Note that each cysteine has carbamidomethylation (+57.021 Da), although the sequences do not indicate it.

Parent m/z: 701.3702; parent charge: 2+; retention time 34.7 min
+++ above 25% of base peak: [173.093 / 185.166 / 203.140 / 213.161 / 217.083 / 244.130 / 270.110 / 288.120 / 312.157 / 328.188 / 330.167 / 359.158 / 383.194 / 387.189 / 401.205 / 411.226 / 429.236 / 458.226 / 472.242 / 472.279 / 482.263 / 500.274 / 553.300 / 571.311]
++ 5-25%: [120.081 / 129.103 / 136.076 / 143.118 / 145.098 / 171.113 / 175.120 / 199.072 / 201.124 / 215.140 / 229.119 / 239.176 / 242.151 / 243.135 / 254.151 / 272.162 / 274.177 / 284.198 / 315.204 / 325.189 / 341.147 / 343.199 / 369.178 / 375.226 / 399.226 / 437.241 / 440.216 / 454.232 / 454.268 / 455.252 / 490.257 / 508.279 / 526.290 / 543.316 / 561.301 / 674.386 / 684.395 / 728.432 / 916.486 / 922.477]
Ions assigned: 175.120 y1; 561.301 y5; 674.386 y6; 916.486 y8; 508.279 y9(2+); 243.135 b2; 330.167 b3; 387.189 b4; 312.157 b3-H2O; 369.178 b4-H2O; 215.140 a2
Ranked matches:
* LESGVNQLADTVR [probable]
Mods: none
Elemental formula: C58H100N18O22
Share of listed intensity explained: 12%
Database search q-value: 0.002
Measured neutral mass: 1400.726 Da
Stretches of unproven order: L1-E2, N6-Q7, A9-V12

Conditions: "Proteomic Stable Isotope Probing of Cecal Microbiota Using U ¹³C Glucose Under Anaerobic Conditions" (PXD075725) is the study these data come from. The sample: organism: mouse cecal microbiota; treatment: 100% U-13C glucose labelling; medium: deoxygenated M9 medium with 0.3 g/L sodium thioglycolate; setting: anaerobic incubation. Digestion: trypsin. Acquisition: HCD on Orbitrap Fusion Lumos.